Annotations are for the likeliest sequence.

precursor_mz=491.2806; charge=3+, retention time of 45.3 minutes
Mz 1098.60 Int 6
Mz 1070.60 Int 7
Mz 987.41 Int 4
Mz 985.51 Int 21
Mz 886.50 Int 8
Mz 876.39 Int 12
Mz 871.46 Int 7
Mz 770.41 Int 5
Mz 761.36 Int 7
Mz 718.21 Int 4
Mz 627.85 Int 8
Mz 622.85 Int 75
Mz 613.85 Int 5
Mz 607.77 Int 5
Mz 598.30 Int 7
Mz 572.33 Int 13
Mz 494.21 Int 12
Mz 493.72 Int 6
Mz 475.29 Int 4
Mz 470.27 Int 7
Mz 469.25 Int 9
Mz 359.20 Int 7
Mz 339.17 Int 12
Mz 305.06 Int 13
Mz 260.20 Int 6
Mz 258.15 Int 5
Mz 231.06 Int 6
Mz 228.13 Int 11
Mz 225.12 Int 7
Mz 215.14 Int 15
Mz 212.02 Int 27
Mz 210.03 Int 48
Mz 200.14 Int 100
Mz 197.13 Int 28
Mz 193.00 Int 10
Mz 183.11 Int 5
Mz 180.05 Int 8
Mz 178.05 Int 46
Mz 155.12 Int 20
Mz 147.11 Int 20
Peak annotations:
y(1) +K 147.11
y(2) +I 260.20
y(4) +TN 475.29
y(9) 886.50
y(11)++ +TR 572.33
y(12)++ +T 622.85
b(2) +(+57.02)-GL 228.13
b(11) 1098.60
y(12)-H2O++ 613.85
a(2) 200.14
a(11) 1070.60
internal LT-H2O 197.13
internal LT 215.14
internal SGL 258.15
internal TTR 359.20
Putative peptide: (+57.02)-GLTTRPGSGLTNIK
Confidence in the match: 70%
Neutral mass: 1470.820 Da

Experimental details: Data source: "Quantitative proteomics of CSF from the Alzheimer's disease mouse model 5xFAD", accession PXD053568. The sample was sourced from Mus musculus. Protease used: trypsin. Acquisition: HCD on Q Exactive HF.